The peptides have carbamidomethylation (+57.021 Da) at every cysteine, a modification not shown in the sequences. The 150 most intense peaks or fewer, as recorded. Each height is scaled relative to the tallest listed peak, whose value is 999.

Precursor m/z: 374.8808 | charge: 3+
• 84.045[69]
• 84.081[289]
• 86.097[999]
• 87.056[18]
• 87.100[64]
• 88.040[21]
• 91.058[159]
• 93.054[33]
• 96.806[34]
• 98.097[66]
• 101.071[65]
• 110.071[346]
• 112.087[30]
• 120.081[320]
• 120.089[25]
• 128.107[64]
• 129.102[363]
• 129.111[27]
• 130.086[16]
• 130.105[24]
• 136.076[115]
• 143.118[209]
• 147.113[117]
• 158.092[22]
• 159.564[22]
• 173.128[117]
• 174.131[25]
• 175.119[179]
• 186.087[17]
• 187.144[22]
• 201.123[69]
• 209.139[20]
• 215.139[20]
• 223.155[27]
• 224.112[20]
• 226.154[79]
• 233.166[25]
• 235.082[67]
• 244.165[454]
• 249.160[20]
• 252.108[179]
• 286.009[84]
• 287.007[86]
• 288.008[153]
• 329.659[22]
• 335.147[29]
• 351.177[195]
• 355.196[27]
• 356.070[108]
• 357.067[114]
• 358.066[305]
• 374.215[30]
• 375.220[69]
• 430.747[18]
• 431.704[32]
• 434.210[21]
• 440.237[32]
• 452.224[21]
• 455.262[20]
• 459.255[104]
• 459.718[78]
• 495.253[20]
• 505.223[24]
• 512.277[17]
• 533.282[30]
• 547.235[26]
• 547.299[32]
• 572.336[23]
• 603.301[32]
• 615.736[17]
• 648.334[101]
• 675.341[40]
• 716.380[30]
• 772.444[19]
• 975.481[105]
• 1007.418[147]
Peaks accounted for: 147.11 y1 +K, 244.17 y2 +P, 459.26 y4 +SQ, 572.34 y5 +L, 455.26 y8 2+ +HVT, 512.28 y9 2+ +N, 351.18 b3 +VNH, 440.24 b8 2+, 129.10 y1-H2O, 130.09 y1-NH3, 226.15 y2-H2O, 355.20 y3-NH3, 533.28 b5-H2O, 452.22 internal-NHVT, 84.05 immonium Q-NH3, 84.08 immonium K-NH3, 86.10 immonium L/I, 87.06 immonium N, 101.07 immonium Q, 110.07 immonium H, 87.10 immonium L/I 13C, 130.11 y1-H2O 13C
Best match: VNHVTLSQPK
Posterior probability: 99%
Modifications: none; Intensity explained: 48%; Backbone bonds with an ion: 7 of 9; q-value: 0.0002; Organism: Homo sapiens

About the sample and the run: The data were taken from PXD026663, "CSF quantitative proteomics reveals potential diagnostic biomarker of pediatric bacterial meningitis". Taxon: Homo sapiens. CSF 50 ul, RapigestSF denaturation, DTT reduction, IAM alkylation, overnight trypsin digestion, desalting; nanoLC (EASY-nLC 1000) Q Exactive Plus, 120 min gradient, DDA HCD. Sample details: material: cerebrospinal fluid. Protein cleavage by trypsin. The software merged each recognised isotope cluster into one peak at charge 1.